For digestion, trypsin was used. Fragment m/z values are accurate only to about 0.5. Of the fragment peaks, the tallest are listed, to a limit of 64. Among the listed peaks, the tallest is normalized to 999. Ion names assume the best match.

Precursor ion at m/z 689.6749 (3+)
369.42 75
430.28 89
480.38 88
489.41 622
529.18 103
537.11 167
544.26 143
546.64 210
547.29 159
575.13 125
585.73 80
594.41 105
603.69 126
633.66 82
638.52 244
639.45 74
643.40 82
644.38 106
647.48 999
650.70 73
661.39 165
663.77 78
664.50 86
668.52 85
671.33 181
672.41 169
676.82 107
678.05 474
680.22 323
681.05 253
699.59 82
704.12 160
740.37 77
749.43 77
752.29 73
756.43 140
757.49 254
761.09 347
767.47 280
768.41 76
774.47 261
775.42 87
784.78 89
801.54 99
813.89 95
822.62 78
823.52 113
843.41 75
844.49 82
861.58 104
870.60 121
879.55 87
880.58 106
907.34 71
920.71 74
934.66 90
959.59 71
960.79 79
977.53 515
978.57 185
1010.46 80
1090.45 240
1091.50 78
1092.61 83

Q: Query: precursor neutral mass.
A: A neutral mass of 2066.003 Da follows from (m/z − 1.00728) × 3.

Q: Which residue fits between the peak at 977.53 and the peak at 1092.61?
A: A difference of 115.08 is observed; it matches aspartate (D), residue mass 115.03.

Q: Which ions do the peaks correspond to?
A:
767.47	y6
880.58	y7 +I
977.53	y8 +P
489.41	y8^2+
1092.61	y9 +D
647.48	y11^2+ +SN
704.12	y12^2+ +L
761.09	y13^2+ +N
547.29	b5
661.39	b6 +N
774.47	b7 +L
861.58	b8 +S
594.41	b11^2+ +NDP
879.55	b16^2+
749.43	y6-18
643.40	b6-18
644.38	b6-17
756.43	b7-18
843.41	b8-18
844.49	b8-17
870.60	b16-18^2+
638.52	y5 or y11-18^2+
768.41	y6 iso1
775.42	b7 iso1
978.57	y8 iso1

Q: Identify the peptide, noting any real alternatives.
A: MSNTLNLSNDPIENTLYK
Estimated probability: 99%
Next best: none in contention

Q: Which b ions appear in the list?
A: b5, b6, b7, b8, b11 and b16.